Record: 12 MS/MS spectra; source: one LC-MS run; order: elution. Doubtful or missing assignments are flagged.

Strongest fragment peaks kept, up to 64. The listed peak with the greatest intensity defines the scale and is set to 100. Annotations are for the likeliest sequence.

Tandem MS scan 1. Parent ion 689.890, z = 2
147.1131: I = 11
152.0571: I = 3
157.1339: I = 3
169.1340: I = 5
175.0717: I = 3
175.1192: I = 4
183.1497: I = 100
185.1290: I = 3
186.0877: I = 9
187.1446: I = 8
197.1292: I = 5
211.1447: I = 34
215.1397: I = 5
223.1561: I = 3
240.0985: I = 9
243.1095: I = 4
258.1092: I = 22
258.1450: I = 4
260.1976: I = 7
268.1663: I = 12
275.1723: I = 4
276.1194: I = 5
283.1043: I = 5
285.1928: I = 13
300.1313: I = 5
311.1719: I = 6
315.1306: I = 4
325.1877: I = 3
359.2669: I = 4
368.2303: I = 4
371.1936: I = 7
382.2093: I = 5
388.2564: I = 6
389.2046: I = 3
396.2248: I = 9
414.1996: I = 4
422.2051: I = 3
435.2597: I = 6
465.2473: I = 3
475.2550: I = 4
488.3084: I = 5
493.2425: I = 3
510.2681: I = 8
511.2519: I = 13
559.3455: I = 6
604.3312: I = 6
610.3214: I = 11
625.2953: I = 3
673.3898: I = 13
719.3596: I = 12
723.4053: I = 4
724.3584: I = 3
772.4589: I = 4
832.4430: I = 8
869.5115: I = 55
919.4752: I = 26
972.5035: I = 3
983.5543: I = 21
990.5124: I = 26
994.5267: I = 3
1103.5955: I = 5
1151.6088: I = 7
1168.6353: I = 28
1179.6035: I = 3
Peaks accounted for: 147.11 is y1 +K | 260.20 is y2 +L | 359.27 is y3 +V | 488.31 is y4 +E | 559.35 is y5 +A | 673.39 is y6 +N | 772.46 is y7 +V | 869.51 is y8 +P | 435.26 is y8^2+ | 983.55 is y9 +N | 1168.64 is y11 +GQ | 211.14 is b2 +[Delta:H(2)C(2)]-AL | 268.17 is b3 +G | 396.22 is b4 +Q | 510.27 is b5 +N | 1151.61 is y11-NH3 | 493.24 is b5-NH3 | 183.15 is a2 | 368.23 is a4 | 169.13 is int PV-CO | 186.09 is int GQ | 197.13 is int PV | 243.11 is int QN | 300.13 is int GQN | 311.17 is int NPV | 315.13 is int NAE | 382.21 is int PVNA | 414.20 is int VNAE | 511.25 is int PVNAE | 610.32 is int PVNAEV
Best match: [Delta:H(2)C(2)]-ALGQNPVNAEVLK (80%)
Measured neutral mass: 1377.765 Da

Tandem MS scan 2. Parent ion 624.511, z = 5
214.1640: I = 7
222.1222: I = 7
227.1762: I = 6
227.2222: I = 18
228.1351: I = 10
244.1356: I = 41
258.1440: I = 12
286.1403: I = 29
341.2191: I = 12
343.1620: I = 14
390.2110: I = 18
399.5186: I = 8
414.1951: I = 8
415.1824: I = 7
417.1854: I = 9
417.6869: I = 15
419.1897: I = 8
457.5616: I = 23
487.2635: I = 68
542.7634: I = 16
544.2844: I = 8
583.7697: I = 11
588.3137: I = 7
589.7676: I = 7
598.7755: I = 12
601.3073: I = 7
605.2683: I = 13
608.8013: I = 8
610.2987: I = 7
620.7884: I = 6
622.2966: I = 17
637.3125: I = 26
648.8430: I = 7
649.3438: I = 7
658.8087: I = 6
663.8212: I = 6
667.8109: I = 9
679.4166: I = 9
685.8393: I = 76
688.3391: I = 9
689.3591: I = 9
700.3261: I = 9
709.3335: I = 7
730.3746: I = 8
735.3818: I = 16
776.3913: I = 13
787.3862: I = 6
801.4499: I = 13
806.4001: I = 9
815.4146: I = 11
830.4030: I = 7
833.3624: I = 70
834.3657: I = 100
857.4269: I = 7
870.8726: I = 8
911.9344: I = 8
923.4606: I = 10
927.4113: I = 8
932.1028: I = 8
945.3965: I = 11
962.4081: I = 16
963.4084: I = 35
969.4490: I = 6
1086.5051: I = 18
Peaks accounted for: no assignments
Best match: no confident match
Measured neutral mass: 3117.519 Da

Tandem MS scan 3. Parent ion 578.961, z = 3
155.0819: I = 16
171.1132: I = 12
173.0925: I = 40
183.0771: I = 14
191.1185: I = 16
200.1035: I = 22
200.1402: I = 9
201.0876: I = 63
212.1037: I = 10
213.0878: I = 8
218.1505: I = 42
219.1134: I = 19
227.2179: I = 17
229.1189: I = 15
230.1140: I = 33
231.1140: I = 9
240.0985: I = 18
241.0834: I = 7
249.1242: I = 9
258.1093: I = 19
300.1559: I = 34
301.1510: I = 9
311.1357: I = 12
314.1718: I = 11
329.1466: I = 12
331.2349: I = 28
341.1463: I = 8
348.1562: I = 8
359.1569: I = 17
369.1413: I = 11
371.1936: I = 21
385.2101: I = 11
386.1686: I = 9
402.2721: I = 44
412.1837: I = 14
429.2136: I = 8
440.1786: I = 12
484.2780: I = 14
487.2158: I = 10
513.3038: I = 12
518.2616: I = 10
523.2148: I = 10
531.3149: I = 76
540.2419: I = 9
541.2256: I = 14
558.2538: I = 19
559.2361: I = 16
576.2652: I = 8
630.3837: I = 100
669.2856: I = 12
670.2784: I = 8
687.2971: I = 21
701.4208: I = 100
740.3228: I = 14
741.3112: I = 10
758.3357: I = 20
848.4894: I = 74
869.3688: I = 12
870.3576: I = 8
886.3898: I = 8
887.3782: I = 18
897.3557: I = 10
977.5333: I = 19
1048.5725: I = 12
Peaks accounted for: 218.15 is y2 +AK | 331.23 is y3 +L | 402.27 is y4 +A | 531.31 is y5 +E | 630.38 is y6 +V | 701.42 is y7 +A | 848.49 is y8 +F | 977.53 is y9 +E | 1048.57 is y10 +A | 200.10 is b2 +AQ | 301.15 is b3 +T | 429.21 is b4 +Q | 558.25 is b5 +E | 687.30 is b6 +Q[Deamidated] | 758.34 is b7 +A | 887.38 is b8 +E | 200.14 is y2-H2O | 513.30 is y5-H2O | 183.08 is b2-NH3 | 412.18 is b4-NH3 | 540.24 is b5-H2O | 541.23 is b5-NH3 | 669.29 is b6-H2O | 740.32 is b7-H2O | 741.31 is b7-NH3 | 869.37 is b8-H2O | 870.36 is b8-NH3 | 171.11 is int AV | 173.09 is int Q[Deamidated]A-CO | 191.12 is int FA-CO | 201.09 is int Q[Deamidated]A | 212.10 is int QT-H2O | 219.11 is int FA | 229.12 is int VE | 230.11 is int QT | 240.10 is int QE-H2O | 258.11 is int QE | 300.16 is int AVE | 314.17 is int EAL | 341.15 is int TQE-H2O | 348.16 is int AEF | 359.16 is int TQE | 371.19 is int AVEA | 385.21 is int EALA | 487.22 is int QTQE
Best match: AQTQEQ[Deamidated]AEFAVEALAK (60%) or AQTQ[Deamidated]EQAEFAVEALAK (25%)
Measured neutral mass: 1733.861 Da

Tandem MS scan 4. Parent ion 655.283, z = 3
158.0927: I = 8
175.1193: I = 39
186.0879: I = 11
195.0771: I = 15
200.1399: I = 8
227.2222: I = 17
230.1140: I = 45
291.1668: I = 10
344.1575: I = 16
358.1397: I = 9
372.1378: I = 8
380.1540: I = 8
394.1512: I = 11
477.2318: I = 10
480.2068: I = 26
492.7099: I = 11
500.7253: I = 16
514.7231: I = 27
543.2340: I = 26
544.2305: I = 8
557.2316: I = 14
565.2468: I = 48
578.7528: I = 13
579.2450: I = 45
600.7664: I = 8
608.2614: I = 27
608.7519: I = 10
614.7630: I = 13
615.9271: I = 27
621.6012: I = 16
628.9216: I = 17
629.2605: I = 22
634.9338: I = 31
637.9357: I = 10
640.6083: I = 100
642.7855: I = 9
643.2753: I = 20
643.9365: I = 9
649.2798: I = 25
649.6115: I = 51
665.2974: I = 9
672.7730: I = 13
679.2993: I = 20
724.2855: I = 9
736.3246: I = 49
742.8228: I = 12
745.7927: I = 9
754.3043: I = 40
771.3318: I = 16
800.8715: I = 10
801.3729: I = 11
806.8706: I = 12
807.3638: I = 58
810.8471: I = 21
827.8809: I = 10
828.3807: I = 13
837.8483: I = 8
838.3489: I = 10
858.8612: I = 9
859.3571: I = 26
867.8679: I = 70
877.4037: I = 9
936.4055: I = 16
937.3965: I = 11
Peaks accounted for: 175.12 is y1 +R | 480.21 is y4 +GVC[+45.9877] | 608.26 is y5 +Q | 679.30 is y6 +A | 736.32 is y7 +G | 807.36 is y8 +A | 936.41 is y9 +E | 672.77 is y12^2+ +E[+37.9469]LQ | 754.30 is y13^2+ +Y | 810.85 is y14^2+ +I | 867.87 is y15^2+ +N | 621.60 is y16^3+ +Q | 230.11 is b2 +TQ | 344.16 is b3 +N | 158.09 is y1-NH3 | 745.79 is y13-NH3^2+ | 858.86 is y15-H2O^2+ | 859.36 is y15-NH3^2+ | 649.28 is precursor-H2O^3+ | 649.61 is precursor-NH3^3+ | 186.09 is int QG | 557.23 is int IYE[+37.9469]L
Best match: TQNIYELQEAGAQGVC[Methylthio]R, carrying a calcium ion in place of two protons (+37.947 Da) at an undetermined site (40%)
Measured neutral mass: 1962.827 Da

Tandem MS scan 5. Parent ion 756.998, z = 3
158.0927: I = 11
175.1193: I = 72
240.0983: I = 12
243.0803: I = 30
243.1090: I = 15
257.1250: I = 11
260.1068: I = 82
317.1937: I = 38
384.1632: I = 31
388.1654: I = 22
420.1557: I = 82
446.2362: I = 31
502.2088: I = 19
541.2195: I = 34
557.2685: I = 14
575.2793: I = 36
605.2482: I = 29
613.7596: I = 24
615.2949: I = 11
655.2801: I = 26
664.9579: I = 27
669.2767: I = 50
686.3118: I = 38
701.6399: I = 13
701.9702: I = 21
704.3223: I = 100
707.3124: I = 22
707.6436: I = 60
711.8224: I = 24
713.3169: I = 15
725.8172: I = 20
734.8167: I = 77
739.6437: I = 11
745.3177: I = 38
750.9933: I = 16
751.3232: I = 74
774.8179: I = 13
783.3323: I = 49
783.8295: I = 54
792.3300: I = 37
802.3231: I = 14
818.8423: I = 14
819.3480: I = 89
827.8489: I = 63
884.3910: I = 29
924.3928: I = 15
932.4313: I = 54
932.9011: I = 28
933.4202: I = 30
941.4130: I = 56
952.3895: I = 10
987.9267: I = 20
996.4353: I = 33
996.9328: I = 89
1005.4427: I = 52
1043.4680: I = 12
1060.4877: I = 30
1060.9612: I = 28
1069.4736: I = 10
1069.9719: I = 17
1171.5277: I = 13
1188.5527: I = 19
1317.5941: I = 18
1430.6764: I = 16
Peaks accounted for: 175.12 is y1 +R | 317.19 is y3 +AA | 446.24 is y4 +E | 575.28 is y5 +E | 704.32 is y6 +E | 819.35 is y7 +D | 932.43 is y8 +L | 1060.49 is y9 +Q | 1188.55 is y10 +Q | 1317.59 is y11 +E | 1430.68 is y12 +L | 792.33 is y13^2+ +D[Cation:Ca] | 827.85 is y14^2+ +A | 884.39 is y15^2+ +I | 941.41 is y16^2+ +N | 1005.44 is y17^2+ +Q | 1069.47 is y18^2+ +Q | 713.32 is y18^3+ | 260.11 is b2 +MQ | 388.17 is b3 +Q | 502.21 is b4 +N | 615.29 is b5 +I | 952.39 is b8 +AD[Cation:Ca]L | 158.09 is y1-NH3 | 557.27 is y5-H2O | 686.31 is y6-H2O | 802.32 is y7-NH3 | 1043.47 is y9-NH3 | 1171.53 is y10-NH3 | 783.33 is y13-H2O^2+ | 818.84 is y14-H2O^2+ | 932.90 is y16-NH3^2+ | 996.44 is y17-H2O^2+ | 996.93 is y17-NH3^2+ | 1060.96 is y18-NH3^2+ | 243.08 is b2-NH3 | 924.39 is a8 | 750.99 is precursor-H2O^3+ | 751.32 is precursor-NH3^3+ | 243.11 is int QN | 257.13 is int QQ | 783.83 is y13-H2O^2+ M+1 | 1069.97 is y18^2+ M+1
Best match: MQQNIADLEQQLDEEEAAR with a calcium ion in place of two protons (+37.947 Da) (unlocalised) (90%)
Measured neutral mass: 2267.972 Da

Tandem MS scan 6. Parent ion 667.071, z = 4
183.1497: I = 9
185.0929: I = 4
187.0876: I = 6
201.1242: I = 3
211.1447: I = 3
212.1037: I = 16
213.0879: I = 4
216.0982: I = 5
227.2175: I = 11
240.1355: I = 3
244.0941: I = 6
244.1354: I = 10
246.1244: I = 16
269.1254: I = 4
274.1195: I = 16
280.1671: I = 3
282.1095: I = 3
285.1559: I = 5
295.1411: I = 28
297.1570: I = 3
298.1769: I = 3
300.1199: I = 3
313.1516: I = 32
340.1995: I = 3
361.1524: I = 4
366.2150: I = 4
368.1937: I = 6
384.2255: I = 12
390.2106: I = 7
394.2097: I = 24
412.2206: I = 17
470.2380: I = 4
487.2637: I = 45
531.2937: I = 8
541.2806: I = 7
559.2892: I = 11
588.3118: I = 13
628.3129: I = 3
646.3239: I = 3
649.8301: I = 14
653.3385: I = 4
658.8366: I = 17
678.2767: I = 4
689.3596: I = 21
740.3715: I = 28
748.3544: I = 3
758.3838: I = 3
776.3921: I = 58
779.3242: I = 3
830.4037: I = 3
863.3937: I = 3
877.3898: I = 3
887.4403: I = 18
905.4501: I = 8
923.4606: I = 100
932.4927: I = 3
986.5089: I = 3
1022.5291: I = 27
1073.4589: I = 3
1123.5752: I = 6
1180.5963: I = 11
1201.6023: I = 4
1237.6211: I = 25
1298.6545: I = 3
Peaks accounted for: no assignments
Best match: no confident match
Measured neutral mass: 2664.255 Da

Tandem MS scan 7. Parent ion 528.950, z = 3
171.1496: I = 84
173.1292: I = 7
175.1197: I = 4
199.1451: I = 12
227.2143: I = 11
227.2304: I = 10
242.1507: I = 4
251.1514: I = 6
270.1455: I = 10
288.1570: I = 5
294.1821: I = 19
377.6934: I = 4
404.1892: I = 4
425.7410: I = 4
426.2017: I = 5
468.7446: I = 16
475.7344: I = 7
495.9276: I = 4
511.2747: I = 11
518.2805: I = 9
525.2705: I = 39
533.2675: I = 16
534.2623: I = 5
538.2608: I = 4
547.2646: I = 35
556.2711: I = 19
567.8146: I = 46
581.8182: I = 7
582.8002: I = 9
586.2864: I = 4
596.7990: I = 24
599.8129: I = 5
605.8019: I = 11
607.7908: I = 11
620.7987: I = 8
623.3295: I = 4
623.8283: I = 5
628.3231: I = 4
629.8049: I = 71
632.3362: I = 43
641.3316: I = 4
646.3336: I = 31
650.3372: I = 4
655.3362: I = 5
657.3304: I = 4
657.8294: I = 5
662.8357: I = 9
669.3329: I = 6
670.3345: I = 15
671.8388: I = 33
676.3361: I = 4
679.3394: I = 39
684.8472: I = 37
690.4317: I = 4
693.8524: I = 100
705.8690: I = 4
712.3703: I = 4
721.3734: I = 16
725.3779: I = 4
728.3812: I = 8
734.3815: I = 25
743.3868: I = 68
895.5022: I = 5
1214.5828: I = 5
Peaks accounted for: no assignments
Best match: none found
Measured neutral mass: 1583.828 Da

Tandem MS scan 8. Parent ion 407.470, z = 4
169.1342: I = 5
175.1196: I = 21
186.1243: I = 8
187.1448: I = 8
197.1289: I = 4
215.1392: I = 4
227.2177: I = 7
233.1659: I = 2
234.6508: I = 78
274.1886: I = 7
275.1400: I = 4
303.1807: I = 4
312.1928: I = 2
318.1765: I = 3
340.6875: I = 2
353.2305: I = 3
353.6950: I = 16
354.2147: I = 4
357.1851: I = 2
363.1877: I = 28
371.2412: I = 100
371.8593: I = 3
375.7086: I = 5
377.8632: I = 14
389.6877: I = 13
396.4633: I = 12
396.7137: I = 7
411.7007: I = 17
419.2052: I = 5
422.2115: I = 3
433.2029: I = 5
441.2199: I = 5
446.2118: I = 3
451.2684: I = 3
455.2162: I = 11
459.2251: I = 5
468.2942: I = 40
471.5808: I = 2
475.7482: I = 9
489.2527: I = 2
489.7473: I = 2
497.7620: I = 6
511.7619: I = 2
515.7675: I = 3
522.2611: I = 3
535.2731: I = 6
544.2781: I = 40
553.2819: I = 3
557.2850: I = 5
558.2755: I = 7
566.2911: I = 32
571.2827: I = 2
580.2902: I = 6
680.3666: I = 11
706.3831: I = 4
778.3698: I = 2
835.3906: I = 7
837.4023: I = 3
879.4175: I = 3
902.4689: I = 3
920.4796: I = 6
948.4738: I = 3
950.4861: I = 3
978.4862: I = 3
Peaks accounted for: 175.12 is y1 +R | 274.19 is y2 +V | 371.24 is y3 +P | 186.12 is y3^2+ | 468.29 is y4 +P | 234.65 is y4^2+ | 303.18 is y5^2+ +H | 471.58 is y12^3+ | 215.14 is b2 +TL | 580.29 is b10^2+ | 353.23 is y3-H2O | 354.21 is y3-NH3 | 451.27 is y4-NH3 | 197.13 is b2-H2O | 571.28 is b10-H2O^2+ | 187.14 is a2
Best match: TLLEVLDSLHPPVR plus a calcium ion in place of two protons (+37.947 Da), site not determined (90%)
Measured neutral mass: 1625.851 Da

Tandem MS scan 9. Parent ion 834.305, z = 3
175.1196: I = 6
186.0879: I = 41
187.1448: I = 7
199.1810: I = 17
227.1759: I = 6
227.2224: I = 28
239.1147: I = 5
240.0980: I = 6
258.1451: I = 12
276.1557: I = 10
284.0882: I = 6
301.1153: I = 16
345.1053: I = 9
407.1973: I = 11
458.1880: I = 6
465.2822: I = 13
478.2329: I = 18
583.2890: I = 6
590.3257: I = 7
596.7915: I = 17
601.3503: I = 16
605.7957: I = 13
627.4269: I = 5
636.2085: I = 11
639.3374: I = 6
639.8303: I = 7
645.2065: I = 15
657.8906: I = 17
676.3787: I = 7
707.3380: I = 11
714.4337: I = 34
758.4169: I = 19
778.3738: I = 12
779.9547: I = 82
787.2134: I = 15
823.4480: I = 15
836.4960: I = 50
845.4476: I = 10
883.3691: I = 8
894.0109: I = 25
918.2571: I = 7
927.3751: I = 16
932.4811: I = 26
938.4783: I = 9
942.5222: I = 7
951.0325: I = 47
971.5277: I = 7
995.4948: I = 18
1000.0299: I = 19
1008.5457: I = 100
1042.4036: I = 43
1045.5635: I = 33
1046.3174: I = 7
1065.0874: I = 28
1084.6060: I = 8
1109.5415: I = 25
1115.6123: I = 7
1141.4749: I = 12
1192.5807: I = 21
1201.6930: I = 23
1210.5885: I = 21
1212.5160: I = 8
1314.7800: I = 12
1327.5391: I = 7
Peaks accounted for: 276.16 is y2 +EK | 407.20 is y3 +M | 478.23 is y4 +A | 707.34 is y6 +TQ | 778.37 is y7 +A | 927.38 is y8 +C[+45.9877] | 1042.40 is y9 +D | 1141.47 is y10 +V | 1212.52 is y11 +A | 1327.54 is y12 +D | 186.09 is b2 +NA | 301.12 is b3 +D | 787.21 is b7 | 918.26 is b8 +M | 1046.32 is b9 +Q | 258.15 is y2-H2O | 284.09 is b3-NH3
Best match: NADMSEDMQQDAVDC[Methylthio]ATQAMEK with an aluminium ion in place of three protons (+23.958 Da) (unlocalised) (40%)
Measured neutral mass: 2499.893 Da

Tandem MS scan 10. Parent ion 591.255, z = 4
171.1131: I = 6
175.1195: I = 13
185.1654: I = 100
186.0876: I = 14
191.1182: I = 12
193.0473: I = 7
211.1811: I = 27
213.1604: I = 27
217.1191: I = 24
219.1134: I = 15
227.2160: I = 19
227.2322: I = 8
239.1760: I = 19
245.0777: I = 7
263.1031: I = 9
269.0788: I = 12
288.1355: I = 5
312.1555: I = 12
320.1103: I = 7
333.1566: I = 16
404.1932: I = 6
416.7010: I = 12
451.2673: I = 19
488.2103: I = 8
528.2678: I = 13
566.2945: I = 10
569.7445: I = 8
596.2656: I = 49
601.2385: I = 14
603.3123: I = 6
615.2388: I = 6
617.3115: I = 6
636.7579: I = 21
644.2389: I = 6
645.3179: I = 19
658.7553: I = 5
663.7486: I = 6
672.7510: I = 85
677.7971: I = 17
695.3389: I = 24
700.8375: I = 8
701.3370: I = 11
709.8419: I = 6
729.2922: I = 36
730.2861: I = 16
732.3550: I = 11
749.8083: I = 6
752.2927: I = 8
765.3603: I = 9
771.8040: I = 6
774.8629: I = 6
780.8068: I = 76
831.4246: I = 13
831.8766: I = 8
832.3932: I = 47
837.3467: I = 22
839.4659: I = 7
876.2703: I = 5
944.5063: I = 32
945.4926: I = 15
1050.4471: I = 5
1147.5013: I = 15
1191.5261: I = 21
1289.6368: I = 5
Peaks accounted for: 175.12 is y1 +R | 451.27 is y3 +YL | 566.29 is y4 +D | 695.34 is y5 +E | 832.39 is y6 +H | 416.70 is y6^2+ | 1289.64 is y11 | 645.32 is y11^2+ | 709.84 is y12^2+ +E | 831.88 is y14^2+ +DE | 186.09 is b2 +NA | 333.16 is b3 +F | 404.19 is b4 +A | 700.84 is y12-H2O^2+ | 765.36 is y13-H2O^2+ | 288.14 is int T[-18.0106]GF | 701.34 is y12-H2O^2+ M+1
Best match: NAFAC[+45.9877]FDEEGT[-18.0106]GFIHEDYLR (35%)
Measured neutral mass: 2360.991 Da

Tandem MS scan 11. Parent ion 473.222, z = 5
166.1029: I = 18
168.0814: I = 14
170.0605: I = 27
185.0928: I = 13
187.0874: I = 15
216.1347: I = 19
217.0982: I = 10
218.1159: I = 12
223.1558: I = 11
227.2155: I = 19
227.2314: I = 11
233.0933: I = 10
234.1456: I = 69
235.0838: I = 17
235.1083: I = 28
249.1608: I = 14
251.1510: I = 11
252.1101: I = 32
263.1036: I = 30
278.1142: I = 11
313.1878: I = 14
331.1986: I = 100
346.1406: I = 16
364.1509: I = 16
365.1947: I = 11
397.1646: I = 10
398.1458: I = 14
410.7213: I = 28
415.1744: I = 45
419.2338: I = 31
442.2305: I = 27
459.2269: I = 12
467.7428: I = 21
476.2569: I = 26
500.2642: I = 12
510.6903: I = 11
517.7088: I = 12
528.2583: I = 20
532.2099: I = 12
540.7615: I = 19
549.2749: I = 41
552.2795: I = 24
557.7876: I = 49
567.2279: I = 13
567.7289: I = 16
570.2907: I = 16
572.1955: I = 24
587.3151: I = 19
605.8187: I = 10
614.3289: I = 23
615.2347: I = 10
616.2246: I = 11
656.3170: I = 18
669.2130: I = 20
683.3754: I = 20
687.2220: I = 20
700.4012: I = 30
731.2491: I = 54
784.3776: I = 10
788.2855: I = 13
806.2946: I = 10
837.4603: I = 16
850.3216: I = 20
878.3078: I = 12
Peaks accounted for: 234.15 is y2 +SK | 331.20 is y3 +P | 166.10 is y3^2+ | 587.32 is y5 +QQ | 700.40 is y6 +I | 837.46 is y7 +H | 419.23 is y7^2+ | 476.26 is y8^2+ +N | 557.79 is y9^2+ +Y | 614.33 is y10^2+ +L | 263.10 is b2 +FD | 364.15 is b3 +T | 616.22 is b5 +VE[Cation:Al] | 731.25 is b6 +D | 216.13 is y2-H2O | 313.19 is y3-H2O | 442.23 is y4-NH3 | 570.29 is y5-NH3 | 683.38 is y6-NH3 | 410.72 is y7-NH3^2+ | 467.74 is y8-NH3^2+ | 549.27 is y9-NH3^2+ | 605.82 is y10-NH3^2+ | 346.14 is b3-H2O | 235.11 is a2 | 185.09 is int PS | 223.16 is int HI-CO | 251.15 is int HI | 252.11 is int NH | 278.11 is int YN | 365.19 is int NHI | 415.17 is int YNH | 528.26 is int LYNH
Best match: FDTVEDFWALYNHIQQPSK with an aluminium ion in place of three protons (+23.958 Da) (unlocalised) (90%)
Measured neutral mass: 2361.074 Da

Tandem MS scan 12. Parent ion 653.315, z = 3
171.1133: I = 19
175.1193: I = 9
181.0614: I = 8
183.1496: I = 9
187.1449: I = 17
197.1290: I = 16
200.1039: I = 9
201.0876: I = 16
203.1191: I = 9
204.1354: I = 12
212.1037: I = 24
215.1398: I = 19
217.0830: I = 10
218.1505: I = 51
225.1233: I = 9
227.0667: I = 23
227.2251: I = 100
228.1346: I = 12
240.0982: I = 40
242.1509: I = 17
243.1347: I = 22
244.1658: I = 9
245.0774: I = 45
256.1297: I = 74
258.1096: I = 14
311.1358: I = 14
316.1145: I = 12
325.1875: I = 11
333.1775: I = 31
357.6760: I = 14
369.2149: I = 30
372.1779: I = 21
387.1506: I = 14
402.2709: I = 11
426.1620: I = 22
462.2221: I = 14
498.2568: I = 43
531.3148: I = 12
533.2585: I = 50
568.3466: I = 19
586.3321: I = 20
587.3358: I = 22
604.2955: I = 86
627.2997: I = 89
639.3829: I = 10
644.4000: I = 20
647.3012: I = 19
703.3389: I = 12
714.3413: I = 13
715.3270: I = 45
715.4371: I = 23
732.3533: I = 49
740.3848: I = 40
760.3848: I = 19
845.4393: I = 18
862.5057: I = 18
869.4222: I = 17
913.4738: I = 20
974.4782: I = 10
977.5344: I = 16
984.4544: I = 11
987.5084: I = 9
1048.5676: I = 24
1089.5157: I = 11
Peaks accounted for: 218.15 is y2 +AK | 333.18 is y3 +D | 462.22 is y4 +E | 533.26 is y5 +A | 604.30 is y6 +A | 732.35 is y7 +Q | 845.44 is y8 +L | 974.48 is y9 +E | 1089.52 is y10 +D | 256.13 is b2 +[Delta:H(2)C(2)]-TQ | 369.21 is b3 +L | 498.26 is b4 +E | 627.30 is b5 +E | 740.38 is b6 +L | 869.42 is b7 +E | 984.45 is b8 +D | 714.34 is y7-H2O | 715.33 is y7-NH3 | 357.68 is y7-H2O^2+ | 228.13 is a2 | 200.10 is int QA | 201.09 is int AE | 215.14 is int LE-CO | 217.08 is int ED-CO | 225.12 is int LE-H2O | 227.07 is int ED-H2O | 242.15 is int QL | 243.13 is int LE | 245.08 is int ED | 316.11 is int AED | 372.18 is int LEE | 387.15 is int AAED
Best match: [Delta:H(2)C(2)]-TQLEELEDELQAAEDAK (85%)
Theoretical neutral mass: 1956.9164 Da
Measured neutral mass: 1956.923 Da

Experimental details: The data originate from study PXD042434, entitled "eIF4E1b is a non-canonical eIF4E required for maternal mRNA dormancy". The sample was taken from Danio rerio. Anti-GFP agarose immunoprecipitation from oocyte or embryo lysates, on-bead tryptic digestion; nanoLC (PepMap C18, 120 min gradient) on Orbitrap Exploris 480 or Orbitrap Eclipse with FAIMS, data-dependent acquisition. The proteins had been digested by trypsin. Fragmentation | HCD.